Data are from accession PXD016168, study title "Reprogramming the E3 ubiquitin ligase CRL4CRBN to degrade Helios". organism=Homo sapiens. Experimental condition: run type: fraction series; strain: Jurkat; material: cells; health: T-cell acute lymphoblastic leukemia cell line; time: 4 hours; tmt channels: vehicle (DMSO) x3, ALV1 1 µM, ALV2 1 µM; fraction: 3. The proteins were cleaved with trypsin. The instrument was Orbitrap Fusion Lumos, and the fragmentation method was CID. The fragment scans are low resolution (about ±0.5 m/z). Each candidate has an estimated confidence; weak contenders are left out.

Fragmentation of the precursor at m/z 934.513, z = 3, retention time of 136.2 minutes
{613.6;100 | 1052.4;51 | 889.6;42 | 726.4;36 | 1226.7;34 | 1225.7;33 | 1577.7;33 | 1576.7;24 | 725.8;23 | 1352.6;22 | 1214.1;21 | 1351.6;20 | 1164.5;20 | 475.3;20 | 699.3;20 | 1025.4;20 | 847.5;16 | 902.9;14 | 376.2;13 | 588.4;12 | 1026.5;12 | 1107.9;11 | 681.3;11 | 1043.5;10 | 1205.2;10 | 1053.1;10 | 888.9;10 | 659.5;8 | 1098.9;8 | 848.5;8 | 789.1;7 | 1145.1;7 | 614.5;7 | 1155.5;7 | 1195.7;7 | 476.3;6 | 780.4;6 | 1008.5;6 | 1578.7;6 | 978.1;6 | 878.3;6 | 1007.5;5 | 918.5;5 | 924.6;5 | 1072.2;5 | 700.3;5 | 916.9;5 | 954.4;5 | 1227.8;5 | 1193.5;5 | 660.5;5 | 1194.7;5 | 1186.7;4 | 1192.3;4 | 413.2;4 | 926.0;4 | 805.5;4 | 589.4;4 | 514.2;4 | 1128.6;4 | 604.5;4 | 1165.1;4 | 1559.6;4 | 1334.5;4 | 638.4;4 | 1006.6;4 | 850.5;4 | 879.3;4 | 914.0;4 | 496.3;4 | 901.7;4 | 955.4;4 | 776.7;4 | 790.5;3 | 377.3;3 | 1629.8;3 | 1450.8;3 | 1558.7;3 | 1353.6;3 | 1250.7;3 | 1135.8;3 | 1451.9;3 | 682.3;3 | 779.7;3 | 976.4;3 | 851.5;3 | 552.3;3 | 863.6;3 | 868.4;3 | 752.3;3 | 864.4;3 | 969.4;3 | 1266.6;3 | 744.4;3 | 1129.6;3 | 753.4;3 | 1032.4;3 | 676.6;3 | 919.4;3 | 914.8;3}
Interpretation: GAAAAATGQPGTAPAGTPGAPPLAGMAIVK(tmt)
Reliability: 99%
Monoisotopic mass: 2800.5108 Da
Cleavages seen: 17 of 29
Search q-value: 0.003
Species: Homo sapiens
Measured neutral mass: 2800.517 Da
Residues the ladder does not order: G1-A6, G8-Q9, P10-T12, P14-A15, P18-A20, P22-L23
Fragment ions: 376.2 -> y1, 377.3 -> y1 iso1, 413.2 -> b6, 475.3 -> y2, 476.3 -> y2 iso1, 514.2 -> b7, 588.4 -> y3, 589.4 -> y3 iso1, 613.6 -> y10++, 659.5 -> y4, 681.3 -> b9-H2O, 699.3 -> b9, 700.3 -> b9 iso1, 726.4 -> y13++, 790.5 -> y5, 847.5 -> y6, 848.5 -> y6 iso1, 888.9 -> y17++, 918.5 -> y7, 919.4 -> y7 iso1, 924.6 -> y18++, 954.4 -> b12, 955.4 -> b12 iso1, 1025.4 -> b13, 1026.5 -> b13 iso1, 1043.5 -> y21-NH3++ or y21-H2O++, 1052.4 -> y21++, 1107.9 -> b27++ or y22-NH3++, 1128.6 -> y9, 1129.6 -> y9 iso1, 1164.5 -> b28++, 1193.5 -> b15, 1214.1 -> b29++, 1225.7 -> y10, 1250.7 -> b16, 1351.6 -> b17, 1352.6 -> b17 iso1, 1450.8 -> y13, 1451.9 -> y13 iso1, 1558.7 -> b20-H2O, 1576.7 -> b20